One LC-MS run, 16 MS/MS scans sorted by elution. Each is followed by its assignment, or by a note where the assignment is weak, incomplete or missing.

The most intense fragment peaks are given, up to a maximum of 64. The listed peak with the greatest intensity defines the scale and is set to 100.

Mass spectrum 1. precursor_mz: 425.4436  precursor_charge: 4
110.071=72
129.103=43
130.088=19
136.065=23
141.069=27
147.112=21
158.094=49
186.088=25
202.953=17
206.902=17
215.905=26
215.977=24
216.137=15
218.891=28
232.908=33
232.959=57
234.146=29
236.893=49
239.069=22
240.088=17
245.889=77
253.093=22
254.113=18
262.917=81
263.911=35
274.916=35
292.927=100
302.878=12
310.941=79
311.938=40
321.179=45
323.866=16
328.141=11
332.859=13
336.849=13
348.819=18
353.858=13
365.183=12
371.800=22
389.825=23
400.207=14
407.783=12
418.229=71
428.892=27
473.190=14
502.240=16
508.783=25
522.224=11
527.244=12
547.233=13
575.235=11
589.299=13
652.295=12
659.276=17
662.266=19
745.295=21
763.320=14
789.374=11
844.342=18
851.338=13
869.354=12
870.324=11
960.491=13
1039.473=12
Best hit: NASNAHHDTVSM(ox)PSSK
Est. probability: 90%
Calculated monoisotopic mass: 1697.7427 Da
Mass error: +1.5 ppm
Matched intensity: 23%
Taxon: Corynebacterium glutamicum
Assigned peaks: imm H = 110.071, y4 = 418.229, a2 = 158.094, y3 = 321.179, y1-H2O = 129.103, y2 = 234.146, b2 = 186.088, y1 = 147.112, y1-NH3 = 130.088, y2-H2O = 216.137, y6 = 652.295

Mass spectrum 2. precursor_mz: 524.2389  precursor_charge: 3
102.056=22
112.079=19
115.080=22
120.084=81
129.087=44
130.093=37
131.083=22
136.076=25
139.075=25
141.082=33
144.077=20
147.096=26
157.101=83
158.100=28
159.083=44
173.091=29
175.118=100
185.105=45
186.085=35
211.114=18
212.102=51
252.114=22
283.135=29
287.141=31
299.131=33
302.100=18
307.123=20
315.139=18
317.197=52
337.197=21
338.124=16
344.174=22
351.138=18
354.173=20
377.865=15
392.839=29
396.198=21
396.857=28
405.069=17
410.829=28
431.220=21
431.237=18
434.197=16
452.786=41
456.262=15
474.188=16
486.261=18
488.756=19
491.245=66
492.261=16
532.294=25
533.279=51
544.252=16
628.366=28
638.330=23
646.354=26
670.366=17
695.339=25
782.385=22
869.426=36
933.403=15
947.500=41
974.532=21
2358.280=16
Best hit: SASSPNASSSGFGSATR
Est. probability: 90%
Calculated monoisotopic mass: 1569.7019 Da
Mass error: -4.5 ppm
Matched intensity: 17%
Taxon: Corynebacterium glutamicum
Assigned peaks: y1 = 175.118, imm F = 120.084, y9 = 869.426, y7 = 695.339, y6 = 638.330, y8 = 782.385, a2 = 131.083, b11 = 933.403

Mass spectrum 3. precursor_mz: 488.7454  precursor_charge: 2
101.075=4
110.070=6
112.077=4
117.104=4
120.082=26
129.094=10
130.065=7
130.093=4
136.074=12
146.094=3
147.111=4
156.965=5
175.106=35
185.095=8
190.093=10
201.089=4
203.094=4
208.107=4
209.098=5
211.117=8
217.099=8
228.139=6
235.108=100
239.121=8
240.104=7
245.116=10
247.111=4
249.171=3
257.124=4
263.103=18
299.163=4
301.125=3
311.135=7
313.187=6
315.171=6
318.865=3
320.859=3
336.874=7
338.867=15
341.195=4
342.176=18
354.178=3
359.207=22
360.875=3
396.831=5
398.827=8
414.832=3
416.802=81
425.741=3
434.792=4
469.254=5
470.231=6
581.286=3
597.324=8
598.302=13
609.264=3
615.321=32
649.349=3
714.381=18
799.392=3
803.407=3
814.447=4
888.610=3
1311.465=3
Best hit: DFVQQPSR
Est. probability: 90%
Calculated monoisotopic mass: 975.4774 Da
Mass error: -1.2 ppm
Matched intensity: 42%
Taxon: Corynebacterium glutamicum
Assigned peaks: a2 = 235.108, y5 = 615.321, imm F = 120.082, y3 = 359.207, b2 = 263.103, y3-NH3 = 342.176, y6 = 714.381, y5-NH3 = 598.302, y4-NH3 = 470.231, y4-H2O = 469.254, y5-H2O^2 = 299.163, y3-H2O = 341.195, internal-QQ = 257.124, internal-QQP = 354.178

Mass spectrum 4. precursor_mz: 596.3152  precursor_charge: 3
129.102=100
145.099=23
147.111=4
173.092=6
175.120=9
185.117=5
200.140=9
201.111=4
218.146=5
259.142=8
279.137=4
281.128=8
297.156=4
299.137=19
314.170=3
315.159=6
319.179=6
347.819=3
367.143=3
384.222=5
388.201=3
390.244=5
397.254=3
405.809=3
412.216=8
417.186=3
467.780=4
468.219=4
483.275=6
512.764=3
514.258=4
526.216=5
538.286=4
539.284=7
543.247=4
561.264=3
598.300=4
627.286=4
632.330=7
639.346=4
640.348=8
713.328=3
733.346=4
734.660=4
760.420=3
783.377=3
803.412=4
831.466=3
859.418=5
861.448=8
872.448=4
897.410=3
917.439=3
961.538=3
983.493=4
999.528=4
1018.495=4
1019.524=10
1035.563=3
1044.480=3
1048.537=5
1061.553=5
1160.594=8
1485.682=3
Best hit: SKPSNLVDDAKNQATAK
Est. probability: 90%
Calculated monoisotopic mass: 1785.9221 Da
Mass error: +0.9 ppm
Matched intensity: 34%
Taxon: Corynebacterium glutamicum
Assigned peaks: y1-H2O = 129.102, b8-H2O^2 = 412.216, y11 = 1160.594, y6 = 632.330, y2 = 218.146, y1 = 147.111, b5 = 514.258, y7 = 760.420, y10-NH3 = 1044.480, y8 = 831.466, b6^2 = 314.170

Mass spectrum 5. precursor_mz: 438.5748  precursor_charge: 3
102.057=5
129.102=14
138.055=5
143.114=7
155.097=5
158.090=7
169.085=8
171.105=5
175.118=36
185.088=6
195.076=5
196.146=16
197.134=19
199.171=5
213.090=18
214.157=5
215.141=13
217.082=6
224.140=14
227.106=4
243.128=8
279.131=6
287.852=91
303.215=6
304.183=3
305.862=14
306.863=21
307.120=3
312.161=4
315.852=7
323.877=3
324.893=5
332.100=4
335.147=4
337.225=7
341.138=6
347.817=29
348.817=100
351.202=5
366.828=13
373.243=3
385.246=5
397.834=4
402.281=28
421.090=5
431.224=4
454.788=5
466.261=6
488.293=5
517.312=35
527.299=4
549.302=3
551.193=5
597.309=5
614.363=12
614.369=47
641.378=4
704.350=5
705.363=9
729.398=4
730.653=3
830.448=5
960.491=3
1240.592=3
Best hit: QLIETDPDVKR
Est. probability: 99%
Calculated monoisotopic mass: 1312.6987 Da
Mass error: +3.0 ppm
Matched intensity: 22%
Taxon: Corynebacterium glutamicum
Assigned peaks: y1 = 175.118, y4 = 517.312, y3 = 402.281, b2-H2O = 224.140, y5 = 614.363, b3-H2O = 337.225, y1-NH3 = 158.090, y2 = 303.215, b4-H2O = 466.261, a2 = 214.157, y7 = 830.448, y6 = 729.398

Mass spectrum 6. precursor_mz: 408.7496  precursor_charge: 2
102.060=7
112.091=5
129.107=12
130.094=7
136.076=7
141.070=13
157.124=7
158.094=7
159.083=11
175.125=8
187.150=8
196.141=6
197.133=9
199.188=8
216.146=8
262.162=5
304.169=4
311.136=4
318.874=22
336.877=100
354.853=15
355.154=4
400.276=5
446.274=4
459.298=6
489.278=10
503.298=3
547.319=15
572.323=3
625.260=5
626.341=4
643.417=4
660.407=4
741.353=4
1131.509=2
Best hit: GVITGLTR
Est. probability: 90%
Calculated monoisotopic mass: 815.4865 Da
Mass error: -2.3 ppm
Matched intensity: 8%
Taxon: Corynebacterium glutamicum
Assigned peaks: y5 = 547.319, y1-NH3 = 158.094, y4 = 446.274, y6 = 660.407

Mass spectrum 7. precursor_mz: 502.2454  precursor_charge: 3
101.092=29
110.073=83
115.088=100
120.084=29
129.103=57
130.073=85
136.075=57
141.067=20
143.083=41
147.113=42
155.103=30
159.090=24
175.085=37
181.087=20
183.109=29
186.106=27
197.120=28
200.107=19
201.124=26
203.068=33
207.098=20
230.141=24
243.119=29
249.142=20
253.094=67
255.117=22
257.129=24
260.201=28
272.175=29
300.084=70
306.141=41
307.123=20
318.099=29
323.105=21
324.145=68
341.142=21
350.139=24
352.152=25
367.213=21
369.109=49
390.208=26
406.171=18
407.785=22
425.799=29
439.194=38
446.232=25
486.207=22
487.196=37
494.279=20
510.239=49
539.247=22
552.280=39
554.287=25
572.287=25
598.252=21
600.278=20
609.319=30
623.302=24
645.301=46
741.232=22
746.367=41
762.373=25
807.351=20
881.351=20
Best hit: AADSDLSVHDAYLK
Est. probability: 90%
Calculated monoisotopic mass: 1503.7205 Da
Mass error: -4.1 ppm
Matched intensity: 22%
Taxon: Corynebacterium glutamicum
Assigned peaks: a2 = 115.088, imm H = 110.073, y1-H2O = 129.103, imm Y = 136.075, y1 = 147.113, b2 = 143.083, y5 = 609.319, y2 = 260.201, y10-NH3^2 = 572.287

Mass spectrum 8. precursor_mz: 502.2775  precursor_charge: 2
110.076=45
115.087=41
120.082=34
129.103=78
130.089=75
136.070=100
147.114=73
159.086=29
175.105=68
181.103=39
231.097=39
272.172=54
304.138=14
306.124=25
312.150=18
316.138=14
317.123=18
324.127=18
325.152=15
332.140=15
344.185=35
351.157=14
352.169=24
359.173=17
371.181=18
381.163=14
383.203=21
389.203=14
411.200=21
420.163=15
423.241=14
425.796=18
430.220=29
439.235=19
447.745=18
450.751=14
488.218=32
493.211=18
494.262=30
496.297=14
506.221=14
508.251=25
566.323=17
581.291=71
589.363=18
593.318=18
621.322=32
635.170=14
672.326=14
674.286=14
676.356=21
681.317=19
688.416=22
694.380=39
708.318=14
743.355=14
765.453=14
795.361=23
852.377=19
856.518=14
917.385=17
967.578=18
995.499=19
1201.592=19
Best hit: M(ox)PAVTELVK
Est. probability: 90%
Calculated monoisotopic mass: 1002.5420 Da
Mass error: -1.5 ppm
Matched intensity: 19%
Taxon: Corynebacterium glutamicum
Assigned peaks: y1-H2O = 129.103, y1-NH3 = 130.089, y1 = 147.114, b7-CH4SO = 694.380, y6 = 688.416, y5 = 589.363, b3 = 316.138, y8 = 856.518

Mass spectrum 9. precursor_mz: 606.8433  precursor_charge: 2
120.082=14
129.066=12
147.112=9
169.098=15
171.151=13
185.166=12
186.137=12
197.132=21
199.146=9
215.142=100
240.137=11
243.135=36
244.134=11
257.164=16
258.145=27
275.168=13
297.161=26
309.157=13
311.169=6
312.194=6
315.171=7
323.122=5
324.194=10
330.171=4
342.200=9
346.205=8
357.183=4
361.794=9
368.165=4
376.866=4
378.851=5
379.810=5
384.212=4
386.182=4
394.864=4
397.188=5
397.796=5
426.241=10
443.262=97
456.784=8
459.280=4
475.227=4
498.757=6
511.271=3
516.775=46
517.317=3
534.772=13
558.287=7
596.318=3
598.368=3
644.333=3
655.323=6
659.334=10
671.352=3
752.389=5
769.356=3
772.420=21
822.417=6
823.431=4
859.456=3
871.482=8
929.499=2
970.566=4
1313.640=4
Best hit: EIVVITDPAQK
Est. probability: 99%
Calculated monoisotopic mass: 1211.6762 Da
Mass error: -3.4 ppm
Matched intensity: 51%
Taxon: Corynebacterium glutamicum
Assigned peaks: a2 = 215.142, y4 = 443.262, b2 = 243.135, y2-NH3 = 258.145, y7 = 772.420, internal-PA = 169.098, y2 = 275.168, b3-H2O = 324.194, y4-NH3 = 426.241, y6 = 659.334, b3 = 342.200, y1 = 147.112, y3 = 346.205, y8 = 871.482, y5 = 558.287, y9 = 970.566, y6^2 = 330.171

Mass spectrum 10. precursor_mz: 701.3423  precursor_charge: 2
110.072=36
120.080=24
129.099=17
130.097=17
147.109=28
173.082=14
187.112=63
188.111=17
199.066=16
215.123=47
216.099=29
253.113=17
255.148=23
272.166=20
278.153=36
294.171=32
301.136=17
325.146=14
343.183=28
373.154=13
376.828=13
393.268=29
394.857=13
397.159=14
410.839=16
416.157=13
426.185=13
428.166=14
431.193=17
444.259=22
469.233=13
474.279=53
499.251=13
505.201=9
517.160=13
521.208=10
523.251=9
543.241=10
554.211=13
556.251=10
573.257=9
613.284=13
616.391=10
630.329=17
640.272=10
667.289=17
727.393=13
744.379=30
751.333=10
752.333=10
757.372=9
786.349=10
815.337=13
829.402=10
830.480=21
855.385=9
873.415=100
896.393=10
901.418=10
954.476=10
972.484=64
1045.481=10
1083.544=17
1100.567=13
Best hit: DVSQVENWTAPR
Est. probability: 99%
Calculated monoisotopic mass: 1400.6684 Da
Mass error: +1.1 ppm
Matched intensity: 23%
Taxon: Corynebacterium glutamicum
Assigned peaks: y7 = 873.415, y8 = 972.484, y6 = 744.379, y2-NH3 = 255.148, y4 = 444.259, y2 = 272.166, y5 = 630.329, y9 = 1100.567, y8-H2O = 954.476

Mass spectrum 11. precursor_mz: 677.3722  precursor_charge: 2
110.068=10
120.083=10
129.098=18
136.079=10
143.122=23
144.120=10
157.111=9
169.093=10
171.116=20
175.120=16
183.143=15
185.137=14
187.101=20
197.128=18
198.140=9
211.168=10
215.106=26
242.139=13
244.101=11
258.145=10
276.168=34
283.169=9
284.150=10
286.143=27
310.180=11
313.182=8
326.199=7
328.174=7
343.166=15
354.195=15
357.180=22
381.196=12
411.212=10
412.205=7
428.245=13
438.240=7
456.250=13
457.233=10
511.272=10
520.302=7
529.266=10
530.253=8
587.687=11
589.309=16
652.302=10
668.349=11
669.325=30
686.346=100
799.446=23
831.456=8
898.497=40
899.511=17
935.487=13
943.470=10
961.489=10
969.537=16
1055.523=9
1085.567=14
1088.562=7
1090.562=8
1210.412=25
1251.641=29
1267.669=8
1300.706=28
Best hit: GLVDAVIPPSETR
Est. probability: 99%
Calculated monoisotopic mass: 1352.7300 Da
Mass error: -0.1 ppm
Matched intensity: 35%
Taxon: Corynebacterium glutamicum
Assigned peaks: y6 = 686.346, y8 = 898.497, y2 = 276.168, y6-NH3 = 669.325, internal-VDA = 286.143, y7 = 799.446, b2 = 171.116, y1 = 175.120, y5 = 589.309, y9 = 969.537, b5 = 456.250, y6-H2O = 668.349, b5-H2O = 438.240

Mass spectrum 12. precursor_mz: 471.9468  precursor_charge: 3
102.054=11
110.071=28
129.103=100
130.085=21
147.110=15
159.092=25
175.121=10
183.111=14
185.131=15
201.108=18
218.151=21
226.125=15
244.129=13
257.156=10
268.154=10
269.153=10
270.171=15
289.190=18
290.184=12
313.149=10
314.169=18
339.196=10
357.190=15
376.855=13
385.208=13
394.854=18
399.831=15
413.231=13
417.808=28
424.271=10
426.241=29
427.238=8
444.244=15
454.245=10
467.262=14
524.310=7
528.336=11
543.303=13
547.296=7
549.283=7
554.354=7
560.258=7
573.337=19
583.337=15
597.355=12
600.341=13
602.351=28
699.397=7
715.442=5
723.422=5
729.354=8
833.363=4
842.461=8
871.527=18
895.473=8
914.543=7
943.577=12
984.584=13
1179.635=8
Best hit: VSDKIGVIEALAAK
Est. probability: 90%
Calculated monoisotopic mass: 1412.8239 Da
Mass error: -3.8 ppm
Matched intensity: 29%
Taxon: Corynebacterium glutamicum
Assigned peaks: y1-H2O = 129.103, y6 = 602.351, y1-NH3 = 130.085, y2 = 218.151, y9 = 871.527, y3 = 289.190, b5 = 543.303, b6 = 600.341, imm E = 102.054, b7 = 699.397, y7 = 715.442

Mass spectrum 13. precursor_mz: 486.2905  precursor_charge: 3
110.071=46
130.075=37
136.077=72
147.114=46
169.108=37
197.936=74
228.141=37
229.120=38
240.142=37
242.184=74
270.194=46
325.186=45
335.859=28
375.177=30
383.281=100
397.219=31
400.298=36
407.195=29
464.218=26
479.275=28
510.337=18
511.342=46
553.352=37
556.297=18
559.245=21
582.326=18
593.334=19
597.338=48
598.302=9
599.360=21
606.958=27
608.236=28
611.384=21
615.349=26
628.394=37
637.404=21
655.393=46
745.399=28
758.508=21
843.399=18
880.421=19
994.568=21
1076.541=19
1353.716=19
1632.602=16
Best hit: RIIQSGPLNLFAK
Est. probability: 90%
Calculated monoisotopic mass: 1455.8562 Da
Mass error: -4.5 ppm
Matched intensity: 19%
Taxon: Corynebacterium glutamicum
Assigned peaks: b3 = 383.281, y1 = 147.114, b2 = 270.194, b4 = 511.342, b6 = 655.393

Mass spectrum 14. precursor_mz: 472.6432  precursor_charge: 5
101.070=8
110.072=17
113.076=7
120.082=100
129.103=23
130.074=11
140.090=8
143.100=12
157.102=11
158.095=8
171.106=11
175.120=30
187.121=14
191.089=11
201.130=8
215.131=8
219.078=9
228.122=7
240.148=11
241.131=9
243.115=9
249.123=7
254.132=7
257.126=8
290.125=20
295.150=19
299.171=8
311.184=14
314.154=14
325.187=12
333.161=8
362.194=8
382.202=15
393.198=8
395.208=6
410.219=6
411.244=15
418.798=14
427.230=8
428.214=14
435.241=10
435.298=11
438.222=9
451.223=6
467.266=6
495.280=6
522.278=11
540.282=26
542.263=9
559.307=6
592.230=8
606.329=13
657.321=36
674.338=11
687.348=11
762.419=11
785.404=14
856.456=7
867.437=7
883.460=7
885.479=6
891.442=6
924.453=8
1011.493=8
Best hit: TRHFDKVIDEVQGFFEVHR
Est. probability: 90%
Calculated monoisotopic mass: 2358.1869 Da
Mass error: -3.1 ppm
Matched intensity: 43%
Taxon: Corynebacterium glutamicum
Assigned peaks: imm F = 120.082, b5 = 657.321, y1 = 175.120, y4 = 540.282, y2-NH3 = 295.150, imm H = 110.072, y3 = 411.244, b6 = 785.404, b2-H2O = 240.148, y4-H2O = 522.278, y5 = 687.348, b2-NH3 = 241.131, b6^2 = 393.198, y1-NH3 = 158.095, imm Q = 101.070, b7-NH3 = 867.437, b3 = 395.208, y7 = 891.442

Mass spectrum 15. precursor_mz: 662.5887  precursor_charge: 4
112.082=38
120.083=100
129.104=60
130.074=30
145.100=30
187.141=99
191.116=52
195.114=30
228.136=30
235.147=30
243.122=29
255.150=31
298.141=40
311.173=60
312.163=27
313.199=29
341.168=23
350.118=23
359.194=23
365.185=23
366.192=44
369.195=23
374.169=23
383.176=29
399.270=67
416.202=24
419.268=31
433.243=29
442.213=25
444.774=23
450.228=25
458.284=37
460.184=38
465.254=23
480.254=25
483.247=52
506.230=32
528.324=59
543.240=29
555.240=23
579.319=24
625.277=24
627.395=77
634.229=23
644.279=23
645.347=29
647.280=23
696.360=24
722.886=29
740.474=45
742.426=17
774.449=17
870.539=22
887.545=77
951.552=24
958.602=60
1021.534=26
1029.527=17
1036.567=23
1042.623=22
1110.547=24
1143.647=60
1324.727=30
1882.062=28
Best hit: NITITADANEAFDGANAAFLVGAKPR
Est. probability: 90%
Calculated monoisotopic mass: 2646.3402 Da
Mass error: -5.5 ppm
Matched intensity: 27%
Taxon: Corynebacterium glutamicum
Assigned peaks: imm F = 120.083, y6 = 627.395, y8 = 887.545, b3-H2O = 311.173, y9 = 958.602, y11 = 1143.647, y5 = 528.324, y7 = 740.474, y2-NH3 = 255.150, b2 = 228.136

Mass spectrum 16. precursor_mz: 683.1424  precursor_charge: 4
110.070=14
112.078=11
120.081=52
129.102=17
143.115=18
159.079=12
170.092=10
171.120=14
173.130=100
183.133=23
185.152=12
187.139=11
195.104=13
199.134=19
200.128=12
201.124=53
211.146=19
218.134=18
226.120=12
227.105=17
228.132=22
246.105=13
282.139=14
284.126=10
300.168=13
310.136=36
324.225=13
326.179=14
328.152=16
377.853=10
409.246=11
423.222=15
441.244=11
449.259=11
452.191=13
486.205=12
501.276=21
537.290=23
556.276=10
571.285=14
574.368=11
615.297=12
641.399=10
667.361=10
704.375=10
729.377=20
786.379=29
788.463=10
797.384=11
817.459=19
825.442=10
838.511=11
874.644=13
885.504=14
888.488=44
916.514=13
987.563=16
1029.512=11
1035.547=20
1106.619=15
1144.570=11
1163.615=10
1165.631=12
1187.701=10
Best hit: TVVPLLLHGDAAFAGLGIVPETINLAK
Est. probability: 60%
Assigned peaks: a2 = 173.130, b2 = 201.124, imm F = 120.081, y1-H2O = 129.102, internal-PET = 328.152, y8 = 885.504, imm H = 110.070, internal-PLLLH = 574.368, y7 = 788.463, b12 = 1187.701, y6-H2O = 641.399

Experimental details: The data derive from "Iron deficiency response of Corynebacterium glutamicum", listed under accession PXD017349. The material is from Corynebacterium glutamicum ATCC 13032. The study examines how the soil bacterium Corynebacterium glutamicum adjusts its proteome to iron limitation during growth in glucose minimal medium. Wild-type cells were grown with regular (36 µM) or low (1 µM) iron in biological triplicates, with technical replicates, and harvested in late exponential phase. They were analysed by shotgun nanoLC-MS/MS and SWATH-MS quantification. The sample: strain: ATCC 13032; genotype: wild type; material: cells; medium: glucose minimal medium; time: late exponential phase; treatment: regular iron; dose: 36 µM iron. Proteins were subjected to digestion with trypsin. Instrument for these spectra: TripleTOF 6600.